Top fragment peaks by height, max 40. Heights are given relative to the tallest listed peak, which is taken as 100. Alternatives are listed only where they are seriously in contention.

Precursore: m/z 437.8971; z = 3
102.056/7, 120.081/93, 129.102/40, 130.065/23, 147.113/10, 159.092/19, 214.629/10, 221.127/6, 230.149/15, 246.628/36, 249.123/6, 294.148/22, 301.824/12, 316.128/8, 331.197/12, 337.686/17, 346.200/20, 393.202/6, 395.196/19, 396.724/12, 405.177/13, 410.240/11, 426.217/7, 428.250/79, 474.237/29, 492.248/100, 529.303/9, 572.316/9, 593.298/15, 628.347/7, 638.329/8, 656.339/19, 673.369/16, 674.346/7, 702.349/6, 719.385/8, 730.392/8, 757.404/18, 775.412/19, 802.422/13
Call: KKWEFTPTM[Oxidation]K, very strong, 99%
Modifications: oxidation on M9
Formula: C61H94N14O16S
Monoisotopic mass: 1310.6693 Da
Share of listed intensity explained: 72%
Protein: V-type proton ATPase catalytic subunit A (SMACR_07533, A0A8S8ZUJ3)
Position in protein: 351-360
Measured neutral mass: 1310.669 Da
What each peak is: 147.113 y_1; 294.148 y_2; 395.196 y_3; 492.248 y_4; 246.628 y_4²⁺; 593.298 y_5; 129.102 b_2²⁺; 572.316 b_4; 719.385 b_5; 230.149 y_2-CH4SO; 331.197 y_3-CH4SO; 428.250 y_4-CH4SO; 474.237 y_4-H2O; 214.629 y_4-CH4SO²⁺; 802.422 b_6-H2O; 656.339 prec²⁺; 221.127 FT-CO internal; 249.123 FT internal; 316.128 WE internal; 102.056 imm. E; 120.081 imm. F; 159.092 imm. W

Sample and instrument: Species sampled: Sordaria macrospora. Digestion of the proteins employed trypsin.